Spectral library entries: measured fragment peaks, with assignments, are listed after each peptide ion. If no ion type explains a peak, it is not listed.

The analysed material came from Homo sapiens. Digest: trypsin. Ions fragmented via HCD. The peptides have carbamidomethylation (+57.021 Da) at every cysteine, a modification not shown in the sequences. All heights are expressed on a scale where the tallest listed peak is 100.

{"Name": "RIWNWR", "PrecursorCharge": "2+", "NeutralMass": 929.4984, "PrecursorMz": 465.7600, "mz_values": [112.088,157.109,158.093,159.092,175.120,242.198,253.166,270.193,301.131,344.175,361.199,428.283,456.276,456.755,457.246,475.246,542.323,553.290,570.317,661.324,728.405,739.374,756.399,774.407], "intensity_values": [11,10,11,24,36,2,4,5,2,7,7,2,10,4,100,7,5,8,30,29,20,4,12,33], "annotation": ["imm(R-NH3)","y1-H2O","y1-NH3","imm(W)","y1","a2","b2-NH3","b2","int WN","y2-NH3","y2","a3","b3","parent-H2O²⁺","parent-NH3²⁺","y3","a4","b4-NH3","b4","y4","a5","b5-NH3","b5","y5"]}
How sure: very high

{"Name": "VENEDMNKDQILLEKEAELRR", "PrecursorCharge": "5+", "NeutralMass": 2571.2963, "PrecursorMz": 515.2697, "mz_values": [175.120,199.181,201.124,216.099,222.657,226.083,227.177,229.120,244.094,322.700,419.585,444.308,451.266,506.784,563.822,572.331,581.009,620.366,628.873,644.390,662.705,685.417,701.050,701.386,740.936,749.440,756.406,806.959,807.458,871.005,919.521,928.033], "intensity_values": [52,11,69,13,34,23,8,25,19,14,8,8,48,14,9,100,6,8,98,11,8,26,8,13,18,21,7,29,34,13,6,8], "annotation": ["y1","int IL-CO","a2","int EN-CO","y3²⁺","int EN-H2O","int IL","b2","int EN","y5²⁺","y10³⁺","y3","y7²⁺","y8-H2O²⁺","y9-NH3²⁺","y9²⁺","y14³⁺","y10-NH3²⁺","y10²⁺","y5","y16³⁺","y11²⁺","y17³⁺","y17³⁺ M+1","y12-NH3²⁺","y12²⁺","y6-NH3","y13²⁺","y13²⁺ M+1","y14²⁺","y15-NH3²⁺","y15²⁺"]}
How sure: very high

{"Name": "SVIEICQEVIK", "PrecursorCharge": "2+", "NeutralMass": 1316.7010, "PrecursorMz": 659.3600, "mz_values": [129.103,130.087,147.114,159.114,187.109,260.198,300.193,418.139,429.237,650.355,776.402,889.487,1018.530], "intensity_values": [25,15,22,100,67,18,17,11,10,9,44,49,28], "annotation": ["y1-H2O","y1-NH3","y1","a2","b2","y2","b3","int CQE","b4","parent-H2O²⁺","y6","y7","y8"]}
How sure: very high